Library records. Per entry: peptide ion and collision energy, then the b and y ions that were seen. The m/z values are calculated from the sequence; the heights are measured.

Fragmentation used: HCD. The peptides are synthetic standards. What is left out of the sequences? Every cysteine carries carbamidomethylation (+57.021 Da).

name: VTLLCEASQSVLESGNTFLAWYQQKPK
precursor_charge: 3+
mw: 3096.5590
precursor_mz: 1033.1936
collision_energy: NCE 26
m_z: [147.11, 201.12, 244.17, 314.21, 372.26, 427.29, 489.26, 524.78, 587.32, 628.38, 716.36, 787.40, 790.91, 791.44, 834.43, 874.43, 898.95, 955.49, 977.52, 1002.49, 1005.03, 1048.54, 1048.56, 1112.57, 1156.09, 1161.64, 1188.59, 1191.61, 1256.13, 1308.71, 1336.14, 1392.69, 1427.71, 1449.23, 1523.80, 1580.82, 1667.85, 1796.90, 1909.98]
intensity: [4, 17, 24, 22, 8, 20, 4, 4, 5, 12, 11, 13, 6, 23, 22, 4, 18, 34, 23, 8, 21, 80, 80, 24, 70, 12, 4, 63, 42, 10, 100, 30, 6, 8, 6, 7, 11, 9, 6]
ann: ["y1", "b2", "y2", "b3", "y3", "b4", "y7 2+", "y8 2+", "b5", "y5", "b6", "b7", "y13 2+", "y6", "y14 2+", "b8", "y15 2+", "y16 2+", "y7", "b9", "y17 2+", "y18 2+", "y8", "y19 2+", "y20 2+", "y9", "b11", "y21 2+", "y22 2+", "y10", "y23 2+", "y24 2+", "b25 2+", "y25 2+", "y12", "y13", "y14", "y15", "y16"]

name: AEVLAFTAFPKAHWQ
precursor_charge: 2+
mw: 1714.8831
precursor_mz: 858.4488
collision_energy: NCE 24
m_z: [147.08, 201.09, 300.16, 333.16, 413.24, 470.21, 484.28, 541.25, 543.28, 616.81, 631.34, 652.33, 692.37, 708.87, 732.39, 758.41, 766.40, 785.41, 803.43, 913.47, 950.50, 984.51, 1085.55, 1232.62, 1246.68, 1303.66, 1383.74, 1416.74]
intensity: [48, 20, 61, 28, 30, 14, 42, 5, 5, 11, 30, 25, 36, 32, 19, 29, 100, 93, 19, 67, 21, 55, 77, 75, 10, 47, 36, 10]
ann: ["y1", "b2", "b3", "y2", "b4", "y3", "b5", "y4", "y9 2+", "y10 2+", "b6", "y11 2+", "b13 2+", "y12 2+", "b7", "y13 2+", "y6", "b14 2+", "b8", "y7", "b9", "y8", "y9", "y10", "b12", "y11", "b13", "y12"]

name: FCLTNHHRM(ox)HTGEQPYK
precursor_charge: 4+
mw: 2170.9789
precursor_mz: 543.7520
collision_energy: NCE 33
m_z: [147.11, 308.11, 310.18, 407.23, 467.22, 480.23, 512.91, 546.57, 584.61, 589.26, 622.30, 631.80, 675.64, 675.97, 700.33, 721.35, 768.86, 773.34, 819.36, 822.40, 876.41, 883.39, 959.46]
intensity: [45, 49, 14, 51, 4, 3, 4, 4, 36, 11, 92, 13, 100, 96, 33, 22, 14, 5, 14, 16, 16, 17, 5]
ann: ["y1", "b2", "y2", "y3", "y11 3+", "y8 2+", "y12 3+", "b13 3+", "y14 3+", "b14 3+", "y15 3+", "y10 2+", "y16 3+", "b16 3+", "y11 2+", "y6", "y12 2+", "b6", "b13 2+", "y7", "y14 2+", "b14 2+", "y8"]

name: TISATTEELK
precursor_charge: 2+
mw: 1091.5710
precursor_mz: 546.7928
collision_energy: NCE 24
m_z: [147.11, 215.14, 260.20, 302.17, 373.21, 439.73, 474.26, 496.27, 518.28, 619.33, 704.35, 720.38, 791.41, 878.45]
intensity: [4, 53, 2, 5, 1, 2, 1, 2, 2, 4, 3, 10, 7, 100]
ann: ["y1", "b2", "y2", "b3", "b4", "y8 2+", "b5", "y9 2+", "y4", "y5", "b7", "y6", "y7", "y8"]

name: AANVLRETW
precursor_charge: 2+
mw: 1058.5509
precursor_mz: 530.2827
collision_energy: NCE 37
m_z: [143.08, 205.10, 257.12, 306.14, 356.19, 435.19, 591.29, 625.38, 704.37, 754.42, 803.44, 855.47, 917.48, 988.52]
intensity: [32, 31, 33, 8, 5, 1, 31, 7, 100, 7, 34, 6, 51, 7]
ann: ["b2", "y1", "b3", "y2", "b4", "y3", "y4", "b6", "y5", "b7", "y6", "b8", "y7", "y8"]

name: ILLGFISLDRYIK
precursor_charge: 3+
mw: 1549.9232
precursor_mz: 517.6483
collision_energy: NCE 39
m_z: [147.11, 227.18, 260.20, 447.76, 504.30, 577.83, 579.36, 606.34, 662.88, 694.39, 807.47, 894.50, 1007.59, 1211.68]
intensity: [28, 46, 13, 7, 12, 10, 18, 20, 13, 17, 14, 100, 26, 16]
ann: ["y1", "b2", "y2", "y7 2+", "y8 2+", "y9 2+", "y4", "y10 2+", "y11 2+", "y5", "y6", "y7", "y8", "y10"]

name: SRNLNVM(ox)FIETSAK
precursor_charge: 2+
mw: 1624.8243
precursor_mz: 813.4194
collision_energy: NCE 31
m_z: [147.11, 218.15, 244.14, 305.18, 358.18, 406.23, 416.21, 471.27, 489.74, 535.27, 546.29, 585.31, 610.81, 648.36, 661.33, 684.38, 795.42, 831.41, 942.46, 978.48, 1041.53, 1091.57, 1155.57, 1220.61, 1321.66, 1382.70, 1408.69, 1479.73]
intensity: [78, 77, 13, 87, 9, 100, 26, 13, 39, 70, 18, 26, 20, 27, 11, 44, 49, 60, 17, 60, 7, 59, 9, 55, 20, 9, 24, 35]
ann: ["y1", "y2", "b2", "y3", "b3", "y4", "b7 2+", "b4", "b8 2+", "y5", "b9 2+", "b5", "b10 2+", "y6", "b11 2+", "b6", "y7", "b7", "y8", "b8", "y9", "b9", "y10", "b10", "b11", "y12", "b12", "b13"]

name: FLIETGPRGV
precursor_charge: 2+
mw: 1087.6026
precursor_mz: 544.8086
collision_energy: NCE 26
m_z: [118.09, 175.11, 261.16, 293.67, 331.21, 358.19, 374.24, 414.73, 428.26, 457.76, 471.27, 485.28, 503.29, 586.33, 604.33, 661.36, 715.37, 828.46, 914.51, 941.54, 971.53]
intensity: [1, 1, 100, 1, 1, 1, 14, 16, 10, 1, 3, 31, 6, 48, 2, 1, 53, 65, 1, 4, 1]
ann: ["y1", "y2", "b2", "y6 2+", "y3", "y7 2+", "b3", "y8 2+", "y4", "b8 2+", "y9 2+", "y5", "b4", "y6", "b5", "b6", "y7", "y8", "b8", "y9", "b9"]